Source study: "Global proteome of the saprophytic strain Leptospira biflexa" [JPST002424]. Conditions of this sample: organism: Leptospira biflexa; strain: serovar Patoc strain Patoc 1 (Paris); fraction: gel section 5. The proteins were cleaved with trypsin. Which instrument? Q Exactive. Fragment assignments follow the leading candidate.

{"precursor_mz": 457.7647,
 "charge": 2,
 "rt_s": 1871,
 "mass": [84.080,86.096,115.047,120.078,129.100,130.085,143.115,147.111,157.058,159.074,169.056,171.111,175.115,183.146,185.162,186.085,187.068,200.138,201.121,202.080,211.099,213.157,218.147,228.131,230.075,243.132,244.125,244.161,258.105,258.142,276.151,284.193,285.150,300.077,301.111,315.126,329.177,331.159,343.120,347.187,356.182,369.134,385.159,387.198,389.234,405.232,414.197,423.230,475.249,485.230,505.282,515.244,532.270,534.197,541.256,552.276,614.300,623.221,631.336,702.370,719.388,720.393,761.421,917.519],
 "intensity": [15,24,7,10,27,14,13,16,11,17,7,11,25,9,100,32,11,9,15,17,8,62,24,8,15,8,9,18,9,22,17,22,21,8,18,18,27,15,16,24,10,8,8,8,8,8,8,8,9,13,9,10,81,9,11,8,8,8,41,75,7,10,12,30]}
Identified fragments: 147.111 (y1 +K); 218.147 (y2 +A); 347.187 (y3 +E); 475.249 (y4 +Q); 532.270 (y5 +G); 631.336 (y6 +V); 702.370 (y7 +A); 213.157 (b2 +VL); 284.193 (b3 +A); 129.100 (y1-H2O); 130.085 (y1-NH3); 200.138 (y2-H2O); 201.121 (y2-NH3); 329.177 (y3-H2O); 515.244 (y5-NH3); 614.300 (y6-NH3); 185.162 (a2); 143.115 (internal-AV-CO); 171.111 (internal-AV); 186.085 (internal-GQ); 228.131 (internal-AVG); 258.105 (internal-QE); 285.150 (internal-VGQ); 315.126 (internal-GQE); 84.080 (K-NH3 immonium); 86.096 (L/I immonium)
Possible identities:
1. VLAVGQEAK (prob. 99%)
Molecular formula: C40H71N11O13
Calculated monoisotopic mass: 913.5233 Da
Precursor error: -9.2 ppm
Share of listed intensity explained: 61%
Bond coverage: 7 of 8
Order not shown by the fragments: V1-L2